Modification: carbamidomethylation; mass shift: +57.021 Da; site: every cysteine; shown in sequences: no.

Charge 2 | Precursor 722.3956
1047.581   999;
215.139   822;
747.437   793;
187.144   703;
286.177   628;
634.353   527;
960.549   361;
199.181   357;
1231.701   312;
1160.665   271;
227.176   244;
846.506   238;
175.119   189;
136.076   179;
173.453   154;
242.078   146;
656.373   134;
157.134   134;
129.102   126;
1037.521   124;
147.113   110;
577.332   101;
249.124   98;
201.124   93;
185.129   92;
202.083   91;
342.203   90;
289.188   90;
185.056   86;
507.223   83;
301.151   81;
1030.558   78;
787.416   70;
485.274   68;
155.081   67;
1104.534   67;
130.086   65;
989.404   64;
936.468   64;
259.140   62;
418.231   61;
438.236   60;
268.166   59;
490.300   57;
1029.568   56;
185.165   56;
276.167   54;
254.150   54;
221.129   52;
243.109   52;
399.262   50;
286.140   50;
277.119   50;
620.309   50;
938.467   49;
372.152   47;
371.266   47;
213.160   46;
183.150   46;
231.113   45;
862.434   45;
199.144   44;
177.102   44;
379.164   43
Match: ILINQELLDNMK (90%)
Molecular formula: C63H110N16O20S
Precursor error: -2.5 ppm
Cleavages seen: 6 of 11
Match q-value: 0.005
From protein: Radical SAM domain protein (HMPREF0397_1697, D5RER2)
Residues: 256-267
Species: Fusobacterium nucleatum
Precursor neutral mass: 1442.777 Da
Assigned peaks: y1-H2O (129.102), y1-NH3 (130.086), y1 (147.113), a2 (199.181), b2 (227.176), y4 (507.223), y5 (620.309), y7 (862.434), y9 (1104.534)

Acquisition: The biological material was derived from Fusobacterium nucleatum subsp. nucleatum ATCC 23726. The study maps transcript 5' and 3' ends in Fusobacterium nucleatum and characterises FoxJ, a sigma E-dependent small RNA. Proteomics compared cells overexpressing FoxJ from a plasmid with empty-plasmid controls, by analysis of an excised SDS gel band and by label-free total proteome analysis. Experimental condition: strain: ATCC 23726; material: cells; genome: NZ_CP028109.1. Peptides were produced with trypsin as the protease. How were the spectra acquired? On Orbitrap Fusion, using HCD.